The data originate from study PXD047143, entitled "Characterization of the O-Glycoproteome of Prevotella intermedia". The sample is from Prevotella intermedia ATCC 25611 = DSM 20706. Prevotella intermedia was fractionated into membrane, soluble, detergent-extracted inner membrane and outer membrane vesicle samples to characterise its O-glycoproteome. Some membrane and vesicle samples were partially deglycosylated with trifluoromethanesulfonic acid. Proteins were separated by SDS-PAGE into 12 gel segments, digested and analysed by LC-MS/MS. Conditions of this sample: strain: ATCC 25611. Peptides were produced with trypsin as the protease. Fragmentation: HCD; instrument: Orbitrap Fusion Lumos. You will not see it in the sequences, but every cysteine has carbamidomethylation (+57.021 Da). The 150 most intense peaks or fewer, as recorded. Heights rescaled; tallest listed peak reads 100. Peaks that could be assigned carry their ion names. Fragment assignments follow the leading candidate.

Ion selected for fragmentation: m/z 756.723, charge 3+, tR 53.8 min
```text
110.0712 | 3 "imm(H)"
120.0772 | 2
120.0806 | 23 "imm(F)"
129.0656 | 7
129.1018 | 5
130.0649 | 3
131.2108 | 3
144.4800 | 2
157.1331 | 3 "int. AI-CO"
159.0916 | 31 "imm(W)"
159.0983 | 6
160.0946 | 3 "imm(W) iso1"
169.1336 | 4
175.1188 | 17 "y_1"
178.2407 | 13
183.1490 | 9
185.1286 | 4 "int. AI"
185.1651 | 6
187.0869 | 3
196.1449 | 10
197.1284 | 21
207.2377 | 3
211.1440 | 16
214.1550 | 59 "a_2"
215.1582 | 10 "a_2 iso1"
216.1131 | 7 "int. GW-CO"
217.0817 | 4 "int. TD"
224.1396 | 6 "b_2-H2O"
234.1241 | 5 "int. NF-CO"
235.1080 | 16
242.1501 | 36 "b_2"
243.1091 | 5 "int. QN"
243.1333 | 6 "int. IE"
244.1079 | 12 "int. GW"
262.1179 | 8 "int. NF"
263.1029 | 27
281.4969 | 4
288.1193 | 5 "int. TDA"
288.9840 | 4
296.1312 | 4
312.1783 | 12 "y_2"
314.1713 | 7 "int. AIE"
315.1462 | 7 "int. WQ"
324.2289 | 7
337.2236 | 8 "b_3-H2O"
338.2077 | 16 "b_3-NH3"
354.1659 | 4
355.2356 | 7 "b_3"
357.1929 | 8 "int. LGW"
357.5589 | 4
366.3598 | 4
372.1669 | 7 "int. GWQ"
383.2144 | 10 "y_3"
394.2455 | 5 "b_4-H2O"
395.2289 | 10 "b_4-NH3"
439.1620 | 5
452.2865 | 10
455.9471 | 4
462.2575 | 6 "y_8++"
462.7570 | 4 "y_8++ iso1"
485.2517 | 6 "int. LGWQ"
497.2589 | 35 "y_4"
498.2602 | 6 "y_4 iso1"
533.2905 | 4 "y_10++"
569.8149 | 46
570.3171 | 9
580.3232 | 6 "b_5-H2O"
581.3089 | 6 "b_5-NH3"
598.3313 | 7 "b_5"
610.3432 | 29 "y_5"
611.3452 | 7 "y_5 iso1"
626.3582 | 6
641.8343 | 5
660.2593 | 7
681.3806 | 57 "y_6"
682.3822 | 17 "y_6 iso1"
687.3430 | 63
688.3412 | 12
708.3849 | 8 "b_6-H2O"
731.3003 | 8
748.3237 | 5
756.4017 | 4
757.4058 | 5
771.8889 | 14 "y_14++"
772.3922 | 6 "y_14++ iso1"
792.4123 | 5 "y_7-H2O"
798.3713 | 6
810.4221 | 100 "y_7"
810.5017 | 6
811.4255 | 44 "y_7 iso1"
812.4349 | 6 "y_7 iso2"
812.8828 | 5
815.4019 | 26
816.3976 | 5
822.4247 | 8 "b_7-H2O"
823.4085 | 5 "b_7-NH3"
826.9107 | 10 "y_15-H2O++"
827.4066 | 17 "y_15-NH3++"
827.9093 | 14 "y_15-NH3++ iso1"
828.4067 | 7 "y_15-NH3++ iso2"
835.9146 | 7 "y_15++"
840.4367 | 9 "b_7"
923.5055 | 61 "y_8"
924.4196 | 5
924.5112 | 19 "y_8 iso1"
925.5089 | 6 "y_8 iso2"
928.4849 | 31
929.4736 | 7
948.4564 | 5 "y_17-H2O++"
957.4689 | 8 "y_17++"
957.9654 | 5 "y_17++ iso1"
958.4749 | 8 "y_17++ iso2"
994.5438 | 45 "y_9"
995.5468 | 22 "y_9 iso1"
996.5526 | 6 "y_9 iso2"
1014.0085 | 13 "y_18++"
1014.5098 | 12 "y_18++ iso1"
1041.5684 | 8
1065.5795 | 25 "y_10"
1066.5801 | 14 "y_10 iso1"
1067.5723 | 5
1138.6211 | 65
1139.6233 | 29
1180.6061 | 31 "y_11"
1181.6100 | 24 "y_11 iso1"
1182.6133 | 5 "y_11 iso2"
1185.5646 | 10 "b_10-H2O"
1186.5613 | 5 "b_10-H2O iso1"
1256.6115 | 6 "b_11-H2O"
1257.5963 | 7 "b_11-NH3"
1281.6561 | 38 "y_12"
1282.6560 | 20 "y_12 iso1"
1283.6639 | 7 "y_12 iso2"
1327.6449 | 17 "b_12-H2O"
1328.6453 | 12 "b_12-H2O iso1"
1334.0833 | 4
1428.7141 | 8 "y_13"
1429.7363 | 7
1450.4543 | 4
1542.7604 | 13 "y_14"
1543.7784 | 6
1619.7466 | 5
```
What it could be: {"QILGWQNFTDAAIEALNAHR": 0.99}
PTMs: none | Formula: C101H154N30O30 | Theoretical neutral mass: 2267.1447 Da | Share of listed intensity explained: 67% | From protein: Uracil-DNA glycosylase (ung, A0A2G8IAK5) | Observed mass: 2267.147 Da | Cleavage: one end was not made by the enzyme | Residues whose order the peaks leave open: Q1-I2, G4-W5